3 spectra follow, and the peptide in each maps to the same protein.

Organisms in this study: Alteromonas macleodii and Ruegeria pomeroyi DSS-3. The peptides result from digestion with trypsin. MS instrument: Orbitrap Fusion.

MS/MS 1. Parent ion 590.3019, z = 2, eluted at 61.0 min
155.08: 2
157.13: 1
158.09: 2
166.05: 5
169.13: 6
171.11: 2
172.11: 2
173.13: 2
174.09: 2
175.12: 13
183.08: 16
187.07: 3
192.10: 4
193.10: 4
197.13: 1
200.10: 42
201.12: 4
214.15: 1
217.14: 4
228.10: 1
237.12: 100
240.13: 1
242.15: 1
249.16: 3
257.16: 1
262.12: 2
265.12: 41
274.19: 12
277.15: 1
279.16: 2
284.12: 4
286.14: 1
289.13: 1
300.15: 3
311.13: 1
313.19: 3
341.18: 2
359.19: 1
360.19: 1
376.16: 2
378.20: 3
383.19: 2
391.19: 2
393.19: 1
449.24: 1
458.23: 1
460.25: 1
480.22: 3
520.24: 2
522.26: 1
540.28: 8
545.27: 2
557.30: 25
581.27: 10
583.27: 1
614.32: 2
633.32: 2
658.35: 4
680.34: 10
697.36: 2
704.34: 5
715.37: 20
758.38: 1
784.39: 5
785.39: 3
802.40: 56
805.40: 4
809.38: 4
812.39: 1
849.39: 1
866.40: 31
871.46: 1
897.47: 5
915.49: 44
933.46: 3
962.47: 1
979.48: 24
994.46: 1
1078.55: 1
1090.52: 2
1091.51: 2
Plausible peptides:
- TYLSGTPGEVR, very strong
Fragment annotation: 175.12 y1 +R, 274.19 y2 +V, 460.25 y4 +GE, 557.30 y5 +P, 279.16 y5 2+, 658.35 y6 +T, 715.37 y7 +G, 802.40 y8 +S, 915.49 y9 +L, 1078.55 y10 +Y, 265.12 b2 +TY, 378.20 b3 +L, 522.26 b5 +SG, 158.09 y1-NH3, 257.16 y2-NH3, 540.28 y5-NH3, 697.36 y7-H2O, 784.39 y8-H2O, 393.19 y8-NH3 2+, 897.47 y9-H2O, 449.24 y9-H2O 2+, 360.19 b3-H2O, 237.12 a2, 155.08 internal PG, 173.13 internal LS-CO, 187.07 internal GE, 201.12 internal LS, 249.16 internal YL-CO, 277.15 internal YL, 284.12 internal PGE, 286.14 internal GEV, 359.19 internal LSGT, 383.19 internal PGEV

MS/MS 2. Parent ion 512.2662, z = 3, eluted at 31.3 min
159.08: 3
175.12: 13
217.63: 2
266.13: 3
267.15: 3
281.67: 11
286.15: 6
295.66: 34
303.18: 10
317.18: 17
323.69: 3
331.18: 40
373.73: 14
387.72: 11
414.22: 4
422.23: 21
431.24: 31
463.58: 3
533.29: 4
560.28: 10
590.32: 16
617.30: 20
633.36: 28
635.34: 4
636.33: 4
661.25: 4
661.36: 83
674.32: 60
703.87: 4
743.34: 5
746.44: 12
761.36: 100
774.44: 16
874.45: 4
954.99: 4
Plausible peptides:
- AGHRPAALSGGEQQR, very strong
Fragment annotation: 175.12 y1 +R, 303.18 y2 +Q, 431.24 y3 +Q, 560.28 y4 +E, 617.30 y5 +G, 674.32 y6 +G, 761.36 y7 +S, 874.45 y8 +L, 635.34 y12 2+, 703.87 y13 2+ +H, 266.13 b3 +AGH, 422.23 b4 +R, 590.32 b6 +PA, 295.66 b6 2+, 661.36 b7 +A, 331.18 b7 2+, 774.44 b8 +L, 387.72 b8 2+, 286.15 y2-NH3, 414.22 y3-NH3, 743.34 y7-H2O, 633.36 a7, 746.44 a8

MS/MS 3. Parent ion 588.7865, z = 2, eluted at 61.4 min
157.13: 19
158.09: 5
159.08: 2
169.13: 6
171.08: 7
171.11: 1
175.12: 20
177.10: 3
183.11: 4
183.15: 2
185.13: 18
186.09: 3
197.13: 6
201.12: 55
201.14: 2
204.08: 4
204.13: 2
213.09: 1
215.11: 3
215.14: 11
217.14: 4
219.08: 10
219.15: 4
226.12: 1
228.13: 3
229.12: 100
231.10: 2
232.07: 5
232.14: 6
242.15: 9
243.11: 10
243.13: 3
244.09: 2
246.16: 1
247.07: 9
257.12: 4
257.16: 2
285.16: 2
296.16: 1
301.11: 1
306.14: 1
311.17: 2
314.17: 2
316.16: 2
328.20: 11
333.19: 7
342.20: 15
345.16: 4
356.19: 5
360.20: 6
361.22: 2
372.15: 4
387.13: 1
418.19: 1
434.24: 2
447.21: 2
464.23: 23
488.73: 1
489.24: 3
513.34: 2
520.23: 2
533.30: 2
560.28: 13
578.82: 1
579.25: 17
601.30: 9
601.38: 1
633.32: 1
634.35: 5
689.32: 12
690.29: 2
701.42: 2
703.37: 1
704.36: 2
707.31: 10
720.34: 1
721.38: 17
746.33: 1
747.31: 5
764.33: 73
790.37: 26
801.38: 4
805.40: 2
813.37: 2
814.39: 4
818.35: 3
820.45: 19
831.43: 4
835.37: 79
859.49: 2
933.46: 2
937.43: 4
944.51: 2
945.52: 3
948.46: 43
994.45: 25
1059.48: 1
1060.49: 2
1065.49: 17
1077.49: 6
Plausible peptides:
- VEIAGQDMTGR, very strong
Fragment annotation: 175.12 y1 +R, 232.14 y2 +G, 333.19 y3 +T, 464.23 y4 +M, 579.25 y5 +D, 707.31 y6 +Q, 764.33 y7 +G, 835.37 y8 +A, 418.19 y8 2+, 948.46 y9 +I, 1077.49 y10 +E, 229.12 b2 +VE, 342.20 b3 +I, 158.09 y1-NH3, 215.11 y2-NH3, 316.16 y3-NH3, 447.21 y4-NH3, 690.29 y6-NH3, 345.16 y6-H2O 2+, 747.31 y7-NH3, 818.35 y8-NH3, 1059.48 y10-H2O, 201.12 a2, 157.13 internal IA-CO, 159.08 internal TG, 185.13 internal IA, 186.09 internal GQ, 215.14 internal EI-CO, 219.08 internal DM-CO, 242.15 internal IAG, 243.13 internal EI, 244.09 internal QD, 247.07 internal DM, 257.12 internal AGQ, 296.16 internal EIA-H2O, 301.11 internal GQD, 314.17 internal EIA, 372.15 internal AGQD

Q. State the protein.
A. Lipoprotein-releasing system ATP-binding protein LolD (lolD, Q5LUD0, Ruegeria pomeroyi).

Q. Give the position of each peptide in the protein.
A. TYLSGTPGEVR (14-24), VEIAGQDMTGR (67-77), AGHRPAALSGGEQQR (140-154).

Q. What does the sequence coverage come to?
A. 16% coverage, from 37 of 228 residues.